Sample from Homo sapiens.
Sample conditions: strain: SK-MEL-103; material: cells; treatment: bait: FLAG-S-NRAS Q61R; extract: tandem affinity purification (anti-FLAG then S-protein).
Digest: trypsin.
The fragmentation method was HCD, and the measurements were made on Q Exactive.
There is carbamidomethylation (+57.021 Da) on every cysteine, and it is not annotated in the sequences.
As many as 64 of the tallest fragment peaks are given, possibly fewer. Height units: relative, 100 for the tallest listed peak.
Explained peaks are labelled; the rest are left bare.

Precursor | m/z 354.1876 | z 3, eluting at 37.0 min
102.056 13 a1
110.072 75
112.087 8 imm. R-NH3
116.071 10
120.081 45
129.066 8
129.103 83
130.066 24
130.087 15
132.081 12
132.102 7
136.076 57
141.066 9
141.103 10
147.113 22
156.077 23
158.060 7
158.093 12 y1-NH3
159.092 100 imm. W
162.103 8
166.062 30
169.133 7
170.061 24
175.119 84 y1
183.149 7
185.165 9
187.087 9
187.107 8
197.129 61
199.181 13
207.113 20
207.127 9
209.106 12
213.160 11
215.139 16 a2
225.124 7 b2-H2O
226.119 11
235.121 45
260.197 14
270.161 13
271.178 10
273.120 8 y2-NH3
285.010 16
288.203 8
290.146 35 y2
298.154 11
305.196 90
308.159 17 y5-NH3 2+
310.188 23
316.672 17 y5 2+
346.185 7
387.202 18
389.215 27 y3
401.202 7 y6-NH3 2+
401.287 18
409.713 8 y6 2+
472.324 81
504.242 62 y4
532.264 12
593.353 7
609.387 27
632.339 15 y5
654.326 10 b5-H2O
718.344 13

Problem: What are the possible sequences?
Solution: ELWKDVDR [99%]

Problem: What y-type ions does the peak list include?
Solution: y1, y2, y3, y4, y5 and y6.

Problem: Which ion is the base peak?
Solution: m/z 159.092 is labelled imm. W, which refers to the immonium ion of tryptophan.

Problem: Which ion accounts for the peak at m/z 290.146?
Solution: Ion: y2. m/z: 290.146. Corresponds to the last 2 residues (DR), charge 1+.

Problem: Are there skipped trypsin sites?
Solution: 1 in total, after K4.